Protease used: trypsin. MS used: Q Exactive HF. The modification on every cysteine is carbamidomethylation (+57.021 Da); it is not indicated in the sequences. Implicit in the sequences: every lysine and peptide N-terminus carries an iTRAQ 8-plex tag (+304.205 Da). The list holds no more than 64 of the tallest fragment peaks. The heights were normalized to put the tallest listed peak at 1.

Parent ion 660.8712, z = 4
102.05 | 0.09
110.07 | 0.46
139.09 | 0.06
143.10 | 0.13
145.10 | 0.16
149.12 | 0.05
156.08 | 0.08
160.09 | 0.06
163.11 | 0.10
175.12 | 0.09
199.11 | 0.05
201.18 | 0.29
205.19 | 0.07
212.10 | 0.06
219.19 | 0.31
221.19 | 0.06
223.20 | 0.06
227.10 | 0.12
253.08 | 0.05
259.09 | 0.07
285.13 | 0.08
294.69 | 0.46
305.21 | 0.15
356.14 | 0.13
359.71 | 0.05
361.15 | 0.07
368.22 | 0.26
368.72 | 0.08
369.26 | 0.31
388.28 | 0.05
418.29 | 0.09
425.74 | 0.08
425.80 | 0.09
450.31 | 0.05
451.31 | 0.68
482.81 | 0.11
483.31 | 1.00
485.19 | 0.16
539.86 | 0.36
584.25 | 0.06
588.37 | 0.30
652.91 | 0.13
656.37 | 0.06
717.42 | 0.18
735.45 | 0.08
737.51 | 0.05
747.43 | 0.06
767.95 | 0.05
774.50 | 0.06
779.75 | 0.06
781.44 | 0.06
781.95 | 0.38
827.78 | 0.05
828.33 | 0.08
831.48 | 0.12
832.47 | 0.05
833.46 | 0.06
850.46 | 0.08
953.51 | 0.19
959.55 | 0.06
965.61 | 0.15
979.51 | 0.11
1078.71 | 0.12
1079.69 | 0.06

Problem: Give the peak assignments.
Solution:
451.31	y1 +K
588.37	y2 +H
294.69	y2(2+)
735.45	y3 +F
368.22	y3(2+)
850.46	y4 +D
425.74	y4(2+)
979.51	y5 +E
737.51	b1 +K
369.26	b1(2+)
425.80	b2(2+) +I
965.61	b3 +D
483.31	b3(2+)
1078.71	b4 +I
539.86	b4(2+)
652.91	b6(2+) +PE
717.42	b7(2+) +E
781.95	b8(2+) +E
831.48	b9(2+) +V
953.51	b11(2+) +ED
359.71	y3-17(2+)
656.37	precursor-18(4+)
199.11	internal PE-28
227.10	internal PE
259.09	internal EE
285.13	internal FH
356.14	internal PEE
485.19	internal PEEE
584.25	internal PEEEV
102.05	Imm-E
110.07	Imm-H
305.21	cleaved tag

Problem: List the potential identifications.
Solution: KIDIPEEEVEDFHK
Probability: 0.99
Other candidates: none close

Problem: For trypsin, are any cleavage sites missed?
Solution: The number of missed sites is 1: after K1.

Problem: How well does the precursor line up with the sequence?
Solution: Calculated m/z: 660.8716; error: -0.7 ppm.

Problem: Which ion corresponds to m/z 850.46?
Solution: m/z 850.46 is assigned as y4, that is, the last 4 residues (DFHK), charge 1+.

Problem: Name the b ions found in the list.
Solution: b1, b2, b3, b4, b6, b7, b8, b9 and b11.